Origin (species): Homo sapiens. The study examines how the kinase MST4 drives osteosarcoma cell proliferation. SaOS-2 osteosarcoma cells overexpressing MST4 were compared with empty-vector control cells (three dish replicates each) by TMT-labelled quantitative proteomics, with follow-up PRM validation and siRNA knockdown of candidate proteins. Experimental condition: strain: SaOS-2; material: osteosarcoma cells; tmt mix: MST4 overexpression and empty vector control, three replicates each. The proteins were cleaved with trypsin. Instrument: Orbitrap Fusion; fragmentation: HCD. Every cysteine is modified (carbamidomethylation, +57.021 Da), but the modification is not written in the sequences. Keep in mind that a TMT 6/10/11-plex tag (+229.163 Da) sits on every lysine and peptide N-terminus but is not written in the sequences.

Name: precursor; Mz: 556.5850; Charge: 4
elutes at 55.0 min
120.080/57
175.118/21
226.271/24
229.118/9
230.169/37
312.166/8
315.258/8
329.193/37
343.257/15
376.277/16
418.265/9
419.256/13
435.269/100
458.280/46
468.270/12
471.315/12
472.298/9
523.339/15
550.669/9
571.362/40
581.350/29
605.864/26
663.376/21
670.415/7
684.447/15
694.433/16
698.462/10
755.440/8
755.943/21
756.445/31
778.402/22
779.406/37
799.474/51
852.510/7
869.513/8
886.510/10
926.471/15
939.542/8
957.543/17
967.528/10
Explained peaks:
| m/z | ion |
|---|---|
| 376.277 | y(1) +K |
| 523.339 | y(2) +F |
| 343.257 | b(1) +L |
| 472.298 | b(2) +E |
| 698.462 | b(4) +LL |
| 418.265 | b(5)^2+ +H |
| 315.258 | a(1) |
| 120.080 | Imm-F |
| 230.169 | cleaved tag |
Putative IDs:
  LELLHPIIPEQSTFK: high, 90%
PTMs: only the fixed ones; Elemental formula: C99[13C]8H173N21[15N]2O27; Error: +1.3 ppm; Intensity explained: 20%; Bonds covered: 6 of 14; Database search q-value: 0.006; Measured neutral mass: 2222.311 Da; Order not shown by the fragments: P6-T13